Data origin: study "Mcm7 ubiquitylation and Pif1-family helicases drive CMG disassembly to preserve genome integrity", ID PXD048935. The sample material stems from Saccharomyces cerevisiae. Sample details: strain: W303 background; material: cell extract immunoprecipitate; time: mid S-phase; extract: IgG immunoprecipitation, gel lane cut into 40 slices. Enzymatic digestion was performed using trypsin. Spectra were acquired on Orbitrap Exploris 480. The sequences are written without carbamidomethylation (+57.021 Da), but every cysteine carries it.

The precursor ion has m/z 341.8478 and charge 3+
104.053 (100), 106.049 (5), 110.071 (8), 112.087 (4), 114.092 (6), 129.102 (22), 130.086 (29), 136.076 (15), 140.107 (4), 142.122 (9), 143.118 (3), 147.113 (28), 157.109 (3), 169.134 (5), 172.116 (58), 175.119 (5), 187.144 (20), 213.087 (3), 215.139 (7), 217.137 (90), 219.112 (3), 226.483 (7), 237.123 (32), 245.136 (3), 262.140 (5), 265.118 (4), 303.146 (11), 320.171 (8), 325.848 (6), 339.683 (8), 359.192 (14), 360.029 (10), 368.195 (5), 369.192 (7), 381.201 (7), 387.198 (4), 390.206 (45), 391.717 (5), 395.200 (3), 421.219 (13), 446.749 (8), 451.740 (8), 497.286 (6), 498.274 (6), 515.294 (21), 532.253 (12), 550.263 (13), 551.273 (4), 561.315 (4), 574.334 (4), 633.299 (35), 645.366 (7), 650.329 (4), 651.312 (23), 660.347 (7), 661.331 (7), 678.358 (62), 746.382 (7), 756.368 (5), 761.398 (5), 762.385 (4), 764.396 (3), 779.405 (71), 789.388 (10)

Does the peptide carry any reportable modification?
None.

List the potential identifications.
MITYRPDK
Assignment confidence: 0.99

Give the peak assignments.
- 147.113: y1
- 262.140: y2
- 359.192: y3
- 515.294: y4
- 678.358: y5
- 339.683: y5^2+
- 779.405: y6
- 390.206: y6^2+
- 446.749: y7^2+
- 129.102: y1-H2O
- 130.086: y1-NH3
- 497.286: y4-H2O
- 660.347: y5-H2O
- 661.331: y5-NH3
- 761.398: y6-H2O
- 381.201: y6-H2O^2+
- 217.137: a2
- 187.144: internal-IT-CO
- 213.087: internal-PD
- 215.139: internal-IT
- 237.123: internal-TY-CO
- 265.118: internal-TY
- 320.171: internal-YR
- 421.219: internal-TYR
- 532.253: internal-YRPD
- 104.053: M immonium
- 112.087: R-NH3 immonium
- 136.076: Y immonium

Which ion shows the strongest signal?
The identity of the m/z 104.053 peak is M immonium: the immonium ion of methionine.